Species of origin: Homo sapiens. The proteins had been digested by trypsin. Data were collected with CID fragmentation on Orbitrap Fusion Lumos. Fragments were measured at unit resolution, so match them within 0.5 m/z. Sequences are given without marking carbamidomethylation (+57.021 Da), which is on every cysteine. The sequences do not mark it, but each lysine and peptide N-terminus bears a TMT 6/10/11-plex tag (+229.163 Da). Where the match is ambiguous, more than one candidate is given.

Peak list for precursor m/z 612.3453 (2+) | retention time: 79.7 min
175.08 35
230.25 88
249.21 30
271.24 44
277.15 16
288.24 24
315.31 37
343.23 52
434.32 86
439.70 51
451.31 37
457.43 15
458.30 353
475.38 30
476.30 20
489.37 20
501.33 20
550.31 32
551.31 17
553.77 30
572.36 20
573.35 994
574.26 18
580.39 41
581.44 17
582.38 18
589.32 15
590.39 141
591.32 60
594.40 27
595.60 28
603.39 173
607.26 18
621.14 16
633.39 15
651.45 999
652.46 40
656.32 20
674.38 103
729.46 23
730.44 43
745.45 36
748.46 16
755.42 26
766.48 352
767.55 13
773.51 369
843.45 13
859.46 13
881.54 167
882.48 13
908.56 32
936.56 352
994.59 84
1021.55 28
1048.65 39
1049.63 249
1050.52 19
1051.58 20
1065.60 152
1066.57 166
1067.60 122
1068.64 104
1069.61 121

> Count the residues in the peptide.
The peptide has 8 residues.

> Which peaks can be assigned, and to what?
* 175.08 = y1 +R
* 288.24 = y2 +L
* 451.31 = y3 +Y
* 550.31 = y4 +V
* 651.45 = y5 +T
* 766.48 = y6 +D
* 881.54 = y7 +D
* 343.23 = b1 +L
* 458.30 = b2 +D
* 573.35 = b3 +D
* 674.38 = b4 +T
* 773.51 = b5 +V
* 936.56 = b6 +Y
* 1049.63 = b7 +L
* 271.24 = y2-NH3
* 434.32 = y3-NH3
* 755.42 = b5-H2O
* 315.31 = a1
* 745.45 = a5
* 908.56 = a6
* 1021.55 = a7
* 603.39 = p-H2O 2+
* 574.26 = b3 isotope
* 652.46 = y5 isotope
* 767.55 = y6 isotope
* 882.48 = y7 isotope
* 1050.52 = b7 isotope

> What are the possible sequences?
LDDTVYLR (confidence 99%)

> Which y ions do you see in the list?
y1, y2, y3, y4, y5, y6 and y7.

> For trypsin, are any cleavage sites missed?
There are none.

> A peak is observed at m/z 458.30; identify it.
That peak, m/z 458.30, is b2: the first 2 residues (LD), charge 1+.